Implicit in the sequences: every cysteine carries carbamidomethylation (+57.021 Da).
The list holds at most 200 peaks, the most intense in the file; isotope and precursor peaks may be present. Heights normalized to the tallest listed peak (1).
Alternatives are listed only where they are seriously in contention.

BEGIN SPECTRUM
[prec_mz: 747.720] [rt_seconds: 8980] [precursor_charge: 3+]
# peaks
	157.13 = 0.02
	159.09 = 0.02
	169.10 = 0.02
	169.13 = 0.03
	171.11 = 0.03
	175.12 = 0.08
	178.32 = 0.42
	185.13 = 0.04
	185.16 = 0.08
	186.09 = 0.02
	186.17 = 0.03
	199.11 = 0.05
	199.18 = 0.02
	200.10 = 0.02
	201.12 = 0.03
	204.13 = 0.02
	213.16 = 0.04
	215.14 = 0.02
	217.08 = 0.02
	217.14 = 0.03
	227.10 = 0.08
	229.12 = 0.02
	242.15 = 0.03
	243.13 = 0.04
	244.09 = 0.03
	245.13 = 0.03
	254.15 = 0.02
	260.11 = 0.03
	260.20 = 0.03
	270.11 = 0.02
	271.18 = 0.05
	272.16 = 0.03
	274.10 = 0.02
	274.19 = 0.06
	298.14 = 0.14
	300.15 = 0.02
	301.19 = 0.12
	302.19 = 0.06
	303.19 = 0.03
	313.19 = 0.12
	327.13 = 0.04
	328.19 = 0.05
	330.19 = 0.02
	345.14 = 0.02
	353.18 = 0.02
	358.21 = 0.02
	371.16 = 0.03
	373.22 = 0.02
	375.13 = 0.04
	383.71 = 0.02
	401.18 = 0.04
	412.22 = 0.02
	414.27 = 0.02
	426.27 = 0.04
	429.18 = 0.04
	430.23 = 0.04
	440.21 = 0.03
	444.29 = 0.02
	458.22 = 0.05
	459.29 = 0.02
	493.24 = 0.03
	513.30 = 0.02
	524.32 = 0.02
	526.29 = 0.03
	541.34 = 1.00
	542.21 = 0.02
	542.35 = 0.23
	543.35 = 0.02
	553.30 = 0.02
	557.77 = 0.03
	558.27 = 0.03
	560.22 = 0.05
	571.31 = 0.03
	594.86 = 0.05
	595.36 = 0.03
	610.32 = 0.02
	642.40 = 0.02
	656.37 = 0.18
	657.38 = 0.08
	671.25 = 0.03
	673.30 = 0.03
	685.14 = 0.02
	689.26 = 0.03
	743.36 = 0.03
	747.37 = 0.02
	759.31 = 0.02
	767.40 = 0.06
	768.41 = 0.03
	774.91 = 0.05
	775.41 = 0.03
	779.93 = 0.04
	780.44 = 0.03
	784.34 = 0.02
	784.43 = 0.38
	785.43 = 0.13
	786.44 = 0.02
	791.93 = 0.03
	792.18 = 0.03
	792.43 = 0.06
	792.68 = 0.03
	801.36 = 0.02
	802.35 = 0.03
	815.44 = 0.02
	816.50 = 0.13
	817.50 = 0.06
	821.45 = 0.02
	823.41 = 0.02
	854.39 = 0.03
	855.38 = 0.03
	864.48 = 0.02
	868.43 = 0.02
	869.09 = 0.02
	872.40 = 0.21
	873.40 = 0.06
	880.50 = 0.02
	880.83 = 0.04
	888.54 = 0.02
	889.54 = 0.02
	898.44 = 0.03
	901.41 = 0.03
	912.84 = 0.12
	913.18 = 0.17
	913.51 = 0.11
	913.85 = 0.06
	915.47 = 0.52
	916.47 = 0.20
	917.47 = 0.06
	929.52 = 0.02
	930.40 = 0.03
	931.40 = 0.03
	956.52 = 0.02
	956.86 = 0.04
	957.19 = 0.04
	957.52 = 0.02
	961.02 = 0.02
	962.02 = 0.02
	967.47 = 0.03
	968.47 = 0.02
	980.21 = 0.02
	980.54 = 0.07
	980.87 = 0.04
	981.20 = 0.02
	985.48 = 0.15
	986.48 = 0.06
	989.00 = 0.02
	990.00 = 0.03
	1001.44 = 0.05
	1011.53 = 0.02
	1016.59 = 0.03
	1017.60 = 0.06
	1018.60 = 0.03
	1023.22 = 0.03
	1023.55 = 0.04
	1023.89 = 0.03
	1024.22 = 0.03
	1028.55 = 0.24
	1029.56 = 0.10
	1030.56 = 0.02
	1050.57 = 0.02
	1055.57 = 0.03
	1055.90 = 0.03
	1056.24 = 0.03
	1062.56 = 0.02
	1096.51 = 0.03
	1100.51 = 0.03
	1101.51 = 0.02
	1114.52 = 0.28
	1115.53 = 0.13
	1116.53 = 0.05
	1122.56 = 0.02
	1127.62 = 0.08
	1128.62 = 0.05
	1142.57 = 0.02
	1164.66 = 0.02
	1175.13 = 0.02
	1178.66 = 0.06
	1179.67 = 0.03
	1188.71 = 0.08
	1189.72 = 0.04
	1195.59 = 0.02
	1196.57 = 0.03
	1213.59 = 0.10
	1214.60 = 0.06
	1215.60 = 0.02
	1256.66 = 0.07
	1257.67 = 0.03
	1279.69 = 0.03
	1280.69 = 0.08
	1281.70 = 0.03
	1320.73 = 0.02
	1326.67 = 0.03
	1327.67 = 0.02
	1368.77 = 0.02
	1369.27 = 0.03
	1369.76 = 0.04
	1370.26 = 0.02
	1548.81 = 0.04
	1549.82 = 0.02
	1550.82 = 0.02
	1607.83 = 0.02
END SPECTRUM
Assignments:
ion	m/z
y5+	541.34
y8+	915.47
y7+	784.43
b10+	1114.52
y9+	1028.55
y5+ 13C	542.35
b8+	872.40
y8+ 13C	916.47
y6+	656.37
b9+	985.48
b10+ 13C	1115.53
y7+ 13C	785.43
b3+	313.19
b11+	1213.59
y9+ 13C	1029.56
internal VL-CO	185.16
y10+	1127.62
y6+ 13C	657.38
y1+	175.12
y11+	1256.66
b9+ 13C	986.48
b8+ 13C	873.40
y7-NH3+	767.40
y8+ 13C2	917.47
b11+ 13C	1214.60
y2+	274.19
y5++	271.18
b10+ 13C2	1116.53
y10+ 13C	1128.62
internal VL	213.16
b2+	185.13
internal MQD	375.13
internal EI	243.13
b4+	426.27
b10-H2O+	1096.51
internal LM	245.13
internal GI	171.11
internal MQ	260.11
b11-NH3+	1196.57
internal QD	244.09
b7+	743.36
b9-H2O+	967.47
internal QL	242.15
internal VL-CO 13C	186.17
y7-NH3+ 13C	768.41
b8-H2O+	854.39
y8-NH3+	898.44
internal LS	201.12
internal LM-CO	217.14
y11+ 13C	1257.67
b12+	1326.67
y7-H2O++	383.71
y9+ 13C2	1030.56
b11+ 13C2	1215.60
y5+ 13C2	543.35
y7+ 13C2	786.44
a2+	157.13
internal AQ	200.10
y4+	444.29
internal EV	229.12
y5-NH3+	524.32
b9-H2O+ 13C	968.47
internal EI-CO	215.14
b11-H2O+	1195.59
b5+	513.30
b12+ 13C	1327.67
b6-H2O+	610.32
internal DPG	270.11
y9-NH3+	1011.53
Sequences that fit:
#1 LAQLSDDEIEVLMQDPGIVR	almost certain, 99%
Calculated mass: 2240.1358 Da
Explained intensity: 54%
Bond coverage: 16 of 19
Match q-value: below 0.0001
Measured neutral mass: 2240.138 Da

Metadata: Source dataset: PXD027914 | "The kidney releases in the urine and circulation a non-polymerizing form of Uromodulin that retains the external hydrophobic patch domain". Recorded for this sample: organism: Homo sapiens; method: Orbitrap Fusion Lumos, trypsin digest, EThcD. Digestion was done with trypsin. MS2 fragmentation method: HCD.